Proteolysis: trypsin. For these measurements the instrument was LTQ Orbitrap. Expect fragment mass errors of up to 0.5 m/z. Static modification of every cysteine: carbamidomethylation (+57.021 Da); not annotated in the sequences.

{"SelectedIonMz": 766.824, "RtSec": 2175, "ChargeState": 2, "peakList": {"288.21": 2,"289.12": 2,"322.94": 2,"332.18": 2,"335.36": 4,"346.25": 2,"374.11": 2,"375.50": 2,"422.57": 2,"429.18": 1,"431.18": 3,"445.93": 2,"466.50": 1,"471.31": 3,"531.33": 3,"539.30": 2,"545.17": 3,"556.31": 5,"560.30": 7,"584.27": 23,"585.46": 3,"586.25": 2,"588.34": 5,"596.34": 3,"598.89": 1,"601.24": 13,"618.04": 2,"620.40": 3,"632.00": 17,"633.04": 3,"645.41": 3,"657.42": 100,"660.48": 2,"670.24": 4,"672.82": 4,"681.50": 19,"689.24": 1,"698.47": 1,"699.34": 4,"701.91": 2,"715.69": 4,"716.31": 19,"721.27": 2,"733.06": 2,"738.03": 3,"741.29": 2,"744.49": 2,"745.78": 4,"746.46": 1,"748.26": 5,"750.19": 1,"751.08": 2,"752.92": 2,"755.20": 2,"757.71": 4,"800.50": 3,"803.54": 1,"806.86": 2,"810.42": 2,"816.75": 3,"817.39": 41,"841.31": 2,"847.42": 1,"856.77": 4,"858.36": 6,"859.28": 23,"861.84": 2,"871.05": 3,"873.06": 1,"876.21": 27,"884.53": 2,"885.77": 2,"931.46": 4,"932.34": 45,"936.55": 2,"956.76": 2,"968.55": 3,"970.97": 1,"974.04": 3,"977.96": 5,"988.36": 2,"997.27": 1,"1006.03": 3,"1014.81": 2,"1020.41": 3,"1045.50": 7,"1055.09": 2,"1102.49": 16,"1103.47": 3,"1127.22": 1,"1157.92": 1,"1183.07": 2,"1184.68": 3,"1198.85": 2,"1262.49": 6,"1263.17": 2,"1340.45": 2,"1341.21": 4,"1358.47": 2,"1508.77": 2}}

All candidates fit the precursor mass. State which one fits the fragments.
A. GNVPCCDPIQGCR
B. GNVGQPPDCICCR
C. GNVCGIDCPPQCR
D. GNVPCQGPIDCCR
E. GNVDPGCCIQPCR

(C)
Matches (b and y ions) = 9 for A, 8 for B, 18 for C, 8 for D and 8 for E.

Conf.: high, 99%
Fragment ions: 560.30 is y4, 657.42 is y5, 817.39 is y6, 932.34 is y7, 1045.50 is y8, 1102.49 is y9, 1262.49 is y10, 632.00 is y10^2+, 681.50 is y11^2+, 431.18 is b4, 601.24 is b6, 716.31 is b7, 876.21 is b8, 1358.47 is b12, 471.31 is b5-NH3, 584.27 is b6-NH3, 699.34 is b7-NH3, 858.36 is b8-H2O, 859.28 is b8-NH3, 585.46 is b6-NH3 13C, 1103.47 is y9 13C